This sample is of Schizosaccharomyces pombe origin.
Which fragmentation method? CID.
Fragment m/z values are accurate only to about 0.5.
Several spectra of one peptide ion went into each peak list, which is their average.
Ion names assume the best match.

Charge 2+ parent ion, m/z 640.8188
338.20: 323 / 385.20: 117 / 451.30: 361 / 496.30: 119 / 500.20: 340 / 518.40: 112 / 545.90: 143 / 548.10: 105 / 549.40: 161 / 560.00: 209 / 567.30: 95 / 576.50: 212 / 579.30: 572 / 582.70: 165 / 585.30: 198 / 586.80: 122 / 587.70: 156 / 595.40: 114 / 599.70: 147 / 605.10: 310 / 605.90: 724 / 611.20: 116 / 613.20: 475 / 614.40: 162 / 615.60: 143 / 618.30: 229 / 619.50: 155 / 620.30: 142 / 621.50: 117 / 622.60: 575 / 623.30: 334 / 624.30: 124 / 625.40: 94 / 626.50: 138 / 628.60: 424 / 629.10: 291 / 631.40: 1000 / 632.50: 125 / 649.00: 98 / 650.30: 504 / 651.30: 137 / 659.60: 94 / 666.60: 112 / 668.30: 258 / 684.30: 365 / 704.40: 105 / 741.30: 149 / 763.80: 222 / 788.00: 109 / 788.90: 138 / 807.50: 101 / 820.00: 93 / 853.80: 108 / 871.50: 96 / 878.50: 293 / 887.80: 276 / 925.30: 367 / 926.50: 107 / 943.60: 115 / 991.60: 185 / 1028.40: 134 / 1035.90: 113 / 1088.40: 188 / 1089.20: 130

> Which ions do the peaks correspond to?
{"338.20": "y2", "451.30": "y3", "579.30": "y4", "650.30": "y5", "878.50": "y7", "991.60": "y8", "496.30": "y8++", "576.50": "y9++", "631.40": "b5", "943.60": "b8", "385.20": "b3-H2O", "500.20": "b4-H2O", "684.30": "b6-H2O", "632.50": "b5 iso1", "651.30": "y5 iso1"}

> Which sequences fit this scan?
EC[+57.0215]LDIAQLYR
Confidence in the match: high

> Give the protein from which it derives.
Oxysterol-binding protein homolog C23H4.01c (osh3, O13944), residues 273 to 282.